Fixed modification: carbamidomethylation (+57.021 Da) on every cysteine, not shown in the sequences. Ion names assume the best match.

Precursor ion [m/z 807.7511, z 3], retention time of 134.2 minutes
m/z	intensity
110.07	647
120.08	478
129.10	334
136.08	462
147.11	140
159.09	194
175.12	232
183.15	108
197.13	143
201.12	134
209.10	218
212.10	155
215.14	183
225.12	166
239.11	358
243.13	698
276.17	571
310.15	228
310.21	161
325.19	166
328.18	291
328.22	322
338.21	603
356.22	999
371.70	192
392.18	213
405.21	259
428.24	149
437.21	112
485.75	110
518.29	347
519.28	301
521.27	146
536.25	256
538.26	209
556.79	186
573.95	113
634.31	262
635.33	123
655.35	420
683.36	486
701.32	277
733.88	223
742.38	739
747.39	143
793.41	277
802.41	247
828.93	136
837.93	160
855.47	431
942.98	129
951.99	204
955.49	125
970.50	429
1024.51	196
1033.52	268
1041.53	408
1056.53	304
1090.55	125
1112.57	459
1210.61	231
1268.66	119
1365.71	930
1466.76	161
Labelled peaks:
110.07  immonium H
136.08  immonium Y
175.12  y1+
201.12  int(LS)
209.10  int(AH)
215.14  a2+
225.12  b2-H2O+
239.11  int(HT)
243.13  b2+
276.17  y2+
310.15  int(AHT)
325.19  int(PGVA)
328.18  y5++
328.22  a3+
338.21  b3-H2O+
356.22  b3+
371.70  y6++
392.18  int(LYD)
405.21  y3+
428.24  y7++
437.21  int(DIAH)
485.75  y8++
518.29  y4+
519.28  b4+
521.27  y9++
556.79  y10++
634.31  b5+
655.35  y5+
683.36  y13++
733.88  y14++
742.38  y6+
747.39  b6+
793.41  y15-H2O++
802.41  y15++
828.93  y16-H2O++
837.93  y16++
855.47  y7+
942.98  y18-H2O++
951.99  y18++
955.49  b8+
970.50  y8+
1024.51  y9-NH3+
1033.52  y19++
1041.53  y9+
1056.53  b9+
1112.57  y10+
1210.61  b11+
1268.66  y12+
1365.71  y13+
1466.76  y14+
Best candidate: [+27.9949]-LTLYDIAHTPGVAADLSHIETR (0.75); alternatively LT[+27.9949]LYDIAHTPGVAADLSHIETR (0.15)
From protein: Malate dehydrogenase, mitochondrial (Mdh2, P08249)
Location: 53-74
Observed mass: 2420.231 Da

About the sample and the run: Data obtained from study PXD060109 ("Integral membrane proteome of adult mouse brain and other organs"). Material from Mus musculus was analysed. Label-free quantitative proteomics of integral membrane fractions from brain and other organs of adult wild-type mice, used to compare the abundance of calcium transport systems (PMCA, NCX, SERCA) across tissues. There is one run per tissue. Conditions of this sample: genotype: wild type; material: heart; extract: integral membrane fraction (carbonate-extracted); time: adult. Digest: trypsin.